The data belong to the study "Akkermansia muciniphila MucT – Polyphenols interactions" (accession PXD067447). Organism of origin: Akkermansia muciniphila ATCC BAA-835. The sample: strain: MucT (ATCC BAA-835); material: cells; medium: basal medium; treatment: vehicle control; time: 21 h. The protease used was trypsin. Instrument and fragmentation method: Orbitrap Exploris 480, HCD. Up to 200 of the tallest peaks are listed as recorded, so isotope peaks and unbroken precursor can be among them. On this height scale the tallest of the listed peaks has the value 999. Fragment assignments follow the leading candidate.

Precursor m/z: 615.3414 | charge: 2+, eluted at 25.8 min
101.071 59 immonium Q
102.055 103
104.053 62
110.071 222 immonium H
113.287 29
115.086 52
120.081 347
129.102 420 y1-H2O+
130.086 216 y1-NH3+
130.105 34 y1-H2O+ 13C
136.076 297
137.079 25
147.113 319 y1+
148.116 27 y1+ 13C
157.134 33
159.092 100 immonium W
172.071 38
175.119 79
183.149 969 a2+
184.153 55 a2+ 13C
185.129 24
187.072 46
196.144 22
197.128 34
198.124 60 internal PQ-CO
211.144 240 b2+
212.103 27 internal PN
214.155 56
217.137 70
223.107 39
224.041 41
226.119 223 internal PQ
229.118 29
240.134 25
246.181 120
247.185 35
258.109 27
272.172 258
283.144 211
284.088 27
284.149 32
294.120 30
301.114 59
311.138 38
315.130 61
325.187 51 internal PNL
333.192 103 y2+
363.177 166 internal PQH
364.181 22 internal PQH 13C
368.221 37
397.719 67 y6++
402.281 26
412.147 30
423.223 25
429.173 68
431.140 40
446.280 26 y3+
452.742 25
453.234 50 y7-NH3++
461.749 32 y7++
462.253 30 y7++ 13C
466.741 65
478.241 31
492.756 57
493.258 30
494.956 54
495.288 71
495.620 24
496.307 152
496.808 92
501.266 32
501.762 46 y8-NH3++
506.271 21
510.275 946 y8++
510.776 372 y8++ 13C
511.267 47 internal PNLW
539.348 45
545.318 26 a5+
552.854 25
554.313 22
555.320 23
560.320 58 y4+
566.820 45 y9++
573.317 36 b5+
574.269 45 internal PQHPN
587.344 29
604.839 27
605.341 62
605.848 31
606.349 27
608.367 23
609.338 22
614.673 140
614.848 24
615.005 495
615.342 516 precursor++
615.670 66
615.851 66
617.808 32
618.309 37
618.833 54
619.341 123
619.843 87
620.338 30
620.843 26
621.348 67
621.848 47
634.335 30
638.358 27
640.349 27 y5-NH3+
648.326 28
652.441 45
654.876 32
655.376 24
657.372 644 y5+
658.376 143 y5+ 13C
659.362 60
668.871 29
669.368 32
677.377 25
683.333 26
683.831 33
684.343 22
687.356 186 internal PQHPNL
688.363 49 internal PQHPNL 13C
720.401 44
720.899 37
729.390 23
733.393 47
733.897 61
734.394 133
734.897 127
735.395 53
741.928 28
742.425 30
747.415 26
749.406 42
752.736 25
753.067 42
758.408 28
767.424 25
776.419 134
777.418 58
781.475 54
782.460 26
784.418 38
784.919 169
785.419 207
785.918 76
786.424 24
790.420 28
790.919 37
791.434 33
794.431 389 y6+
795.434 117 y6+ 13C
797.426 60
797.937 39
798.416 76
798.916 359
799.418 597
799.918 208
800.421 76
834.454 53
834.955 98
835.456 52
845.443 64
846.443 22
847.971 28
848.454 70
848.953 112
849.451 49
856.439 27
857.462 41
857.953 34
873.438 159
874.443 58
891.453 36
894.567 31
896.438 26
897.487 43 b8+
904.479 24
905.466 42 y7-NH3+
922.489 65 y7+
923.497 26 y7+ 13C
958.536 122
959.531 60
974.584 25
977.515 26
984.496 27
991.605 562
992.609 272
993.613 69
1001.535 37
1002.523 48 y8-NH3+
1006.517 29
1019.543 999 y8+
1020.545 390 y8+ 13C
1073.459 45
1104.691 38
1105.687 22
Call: PIPQHPNLWK
Reliability: 0.99
PTMs: none
Monoisotopic mass: 1228.6717 Da
Error: -2.8 ppm
Bond coverage: 9 of 9
Protein: Transketolase central region (Amuc_0886, B2UQI4)
Protein positions: 296-305
Observed mass: 1228.668 Da
Order not shown by the fragments: none